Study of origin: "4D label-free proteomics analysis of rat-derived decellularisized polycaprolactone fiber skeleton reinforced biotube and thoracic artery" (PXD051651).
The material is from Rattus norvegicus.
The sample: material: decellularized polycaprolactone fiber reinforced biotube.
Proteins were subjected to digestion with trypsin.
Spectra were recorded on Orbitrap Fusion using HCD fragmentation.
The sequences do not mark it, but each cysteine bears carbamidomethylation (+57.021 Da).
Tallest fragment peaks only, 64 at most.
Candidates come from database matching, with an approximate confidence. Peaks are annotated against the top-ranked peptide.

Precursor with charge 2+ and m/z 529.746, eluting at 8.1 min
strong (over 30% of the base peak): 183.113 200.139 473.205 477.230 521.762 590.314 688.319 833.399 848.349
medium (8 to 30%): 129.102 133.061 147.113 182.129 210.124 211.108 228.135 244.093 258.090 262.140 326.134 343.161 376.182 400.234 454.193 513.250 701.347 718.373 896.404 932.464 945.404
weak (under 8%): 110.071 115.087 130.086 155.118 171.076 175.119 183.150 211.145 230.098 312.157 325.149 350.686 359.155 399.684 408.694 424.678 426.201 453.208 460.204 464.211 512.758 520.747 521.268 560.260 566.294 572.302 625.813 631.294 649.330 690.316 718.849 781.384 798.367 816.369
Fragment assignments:
| m/z | ion |
|---|---|
| 175.119 | y1 |
| 183.150 | a2 |
| 211.145 | b2 |
| 400.234 | y3 |
| 424.678 | y7 2+ |
| 473.205 | y8 2+ |
| 520.747 | precursor-H2O 2+ |
| 560.260 | y4 |
| 631.294 | y5 |
| 688.319 | y6 |
| 848.349 | y7 |
| 945.404 | y8 |
Best match: IPCGACPQR, probability 99%
PTMs: only the fixed ones
Molecular formula: C42H71N15O13S2
Monoisotopic mass: 1057.4797 Da
Share of listed intensity explained: 24%
Bond coverage: 7 of 8
Protein: Amino acid transporter (ratASCT2, A0A0F7R4W9)
Residues: 205-213
Organism: Rattus norvegicus
Neutral mass: 1057.477 Da
Order not fixed by the main ion series: P7-Q8